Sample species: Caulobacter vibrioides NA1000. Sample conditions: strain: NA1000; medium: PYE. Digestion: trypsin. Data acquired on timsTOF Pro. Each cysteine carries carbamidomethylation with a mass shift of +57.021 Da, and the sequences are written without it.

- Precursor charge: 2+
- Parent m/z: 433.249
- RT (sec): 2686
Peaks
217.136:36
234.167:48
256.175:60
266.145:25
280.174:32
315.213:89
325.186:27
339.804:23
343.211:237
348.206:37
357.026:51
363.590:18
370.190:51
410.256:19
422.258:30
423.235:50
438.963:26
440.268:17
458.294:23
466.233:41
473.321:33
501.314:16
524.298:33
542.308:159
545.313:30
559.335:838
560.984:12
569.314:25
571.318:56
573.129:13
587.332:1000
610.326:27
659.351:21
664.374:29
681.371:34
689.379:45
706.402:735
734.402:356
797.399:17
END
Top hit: RVSPFFI - 0.95
Formula: C43H64N10O9; Calculated monoisotopic mass: 864.4858 Da; Share of listed intensity explained: 77%; Bonds covered: 5 of 6; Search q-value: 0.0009; Precursor neutral mass: 864.483 Da; Cleavage: one end was not made by the enzyme
Identified fragments:
b2	256.175
a3	315.213
b3	343.211
b4-17	423.235
b4	440.268
a5	559.335
b5	587.332
y5	610.326
a6	706.402
b6	734.402